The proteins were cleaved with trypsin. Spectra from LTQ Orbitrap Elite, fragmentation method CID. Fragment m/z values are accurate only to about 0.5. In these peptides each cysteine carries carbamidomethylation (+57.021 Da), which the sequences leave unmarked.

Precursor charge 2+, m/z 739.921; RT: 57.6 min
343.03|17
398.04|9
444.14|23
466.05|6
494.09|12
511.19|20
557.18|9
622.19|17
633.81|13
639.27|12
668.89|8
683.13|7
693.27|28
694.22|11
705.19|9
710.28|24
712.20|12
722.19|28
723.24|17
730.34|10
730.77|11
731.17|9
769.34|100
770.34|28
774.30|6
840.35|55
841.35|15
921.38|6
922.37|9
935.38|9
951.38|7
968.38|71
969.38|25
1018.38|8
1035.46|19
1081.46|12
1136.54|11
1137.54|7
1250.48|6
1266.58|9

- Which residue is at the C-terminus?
  Arginine [R].

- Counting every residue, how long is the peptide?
  The peptide has 14 residues.

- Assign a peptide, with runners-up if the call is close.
  1. IVANIQAPDITPAR | 99%

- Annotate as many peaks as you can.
  343.03 y3
398.04 b4
444.14 y4
494.09 b5-NH3
511.19 b5
557.18 y5
622.19 b6-NH3
633.81 y12²⁺
639.27 b6
683.13 y13²⁺
693.27 b7-NH3
694.22 b7-NH3 13C
710.28 b7
730.77 parent-H2O²⁺
769.34 y7
770.34 y7 13C
840.35 y8
841.35 y8 13C
922.37 b9
951.38 y9-NH3
968.38 y9
969.38 y9 13C
1018.38 b10-NH3
1035.46 b10
1081.46 y10
1136.54 b11
1137.54 b11 13C
1266.58 y12